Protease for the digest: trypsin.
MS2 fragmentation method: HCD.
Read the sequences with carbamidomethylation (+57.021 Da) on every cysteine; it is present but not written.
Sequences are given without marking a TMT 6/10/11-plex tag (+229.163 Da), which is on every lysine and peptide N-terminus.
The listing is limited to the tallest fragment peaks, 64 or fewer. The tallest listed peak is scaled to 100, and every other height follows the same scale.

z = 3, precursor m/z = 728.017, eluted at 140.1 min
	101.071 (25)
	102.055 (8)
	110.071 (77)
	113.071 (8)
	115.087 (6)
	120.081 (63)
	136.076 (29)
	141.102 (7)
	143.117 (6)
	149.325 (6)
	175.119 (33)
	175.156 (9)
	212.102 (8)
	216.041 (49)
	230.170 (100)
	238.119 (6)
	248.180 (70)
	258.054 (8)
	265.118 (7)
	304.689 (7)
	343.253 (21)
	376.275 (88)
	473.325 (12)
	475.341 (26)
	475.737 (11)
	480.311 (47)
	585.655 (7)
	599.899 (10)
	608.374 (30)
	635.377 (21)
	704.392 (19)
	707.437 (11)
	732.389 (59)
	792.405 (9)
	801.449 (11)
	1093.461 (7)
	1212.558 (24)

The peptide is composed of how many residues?
13 amino acid residues.

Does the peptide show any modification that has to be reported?
Yes, this peptide carries phosphorylation on Y5 and phosphorylation on S10.

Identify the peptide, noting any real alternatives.
LHQVY(ph)FDAPS(ph)CVK
Estimated probability: 99%

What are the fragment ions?
101.071 is Q immonium | 110.071 is H immonium | 120.081 is F immonium | 136.076 is Y immonium | 216.041 is Y(ph) immonium | 230.170 is intact tag | 304.689 is b3^2+ | 343.253 is b1 | 376.275 is y1 | 475.341 is y2 | 475.737 is b5^2+ | 480.311 is b2 | 608.374 is b3 | 635.377 is y3 | 704.392 is y4-H3PO4 | 707.437 is b4 | 801.449 is y5-H3PO4 | 1212.558 is b7

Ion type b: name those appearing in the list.
b1, b2, b3, b4, b5 and b7.